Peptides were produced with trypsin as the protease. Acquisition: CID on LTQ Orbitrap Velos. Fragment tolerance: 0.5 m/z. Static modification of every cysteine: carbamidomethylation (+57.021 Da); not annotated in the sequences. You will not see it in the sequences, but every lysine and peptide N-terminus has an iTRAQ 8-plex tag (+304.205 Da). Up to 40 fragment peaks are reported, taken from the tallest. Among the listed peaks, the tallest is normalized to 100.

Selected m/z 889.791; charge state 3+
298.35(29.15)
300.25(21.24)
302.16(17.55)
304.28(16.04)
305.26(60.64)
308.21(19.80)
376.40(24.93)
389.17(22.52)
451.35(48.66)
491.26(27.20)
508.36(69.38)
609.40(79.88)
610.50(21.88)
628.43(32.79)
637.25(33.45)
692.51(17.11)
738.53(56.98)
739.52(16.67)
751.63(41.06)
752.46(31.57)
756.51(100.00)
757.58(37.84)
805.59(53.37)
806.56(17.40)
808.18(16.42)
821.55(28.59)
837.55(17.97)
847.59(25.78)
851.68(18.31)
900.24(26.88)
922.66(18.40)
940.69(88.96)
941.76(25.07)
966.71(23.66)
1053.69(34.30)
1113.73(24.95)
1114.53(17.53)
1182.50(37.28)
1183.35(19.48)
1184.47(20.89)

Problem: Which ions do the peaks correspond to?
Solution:
451.35  y1
508.36  y2
609.40  y3
305.26  y3^2
756.51  y4
940.69  y6
1053.69  y7
851.68  y13^2
376.40  b1
491.26  b2
966.71  b6
1113.73  b7
1184.47  b8
751.63  b11^2
808.18  b12^2
900.24  b14^2
922.66  y6-H2O
847.59  b5-H2O
837.55  a5
610.50  y3 M+1
757.58  y4 M+1
941.76  y6 M+1

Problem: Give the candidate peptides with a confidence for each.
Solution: ADCTITM[Oxidation]ADSDLLALM[Oxidation]TGK 99%

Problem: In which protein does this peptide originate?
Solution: Sterol carrier protein 2 (Scp2, P11915, Rattus norvegicus), residues 493 to 511; it is shared, with other genes numbering 1.

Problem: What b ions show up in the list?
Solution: b1, b2, b6, b7, b8, b11, b12 and b14.

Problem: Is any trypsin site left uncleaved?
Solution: No, none.

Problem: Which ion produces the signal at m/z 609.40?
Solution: mz=609.40; ion=y3; description=the last 3 residues (TGK), charge 1+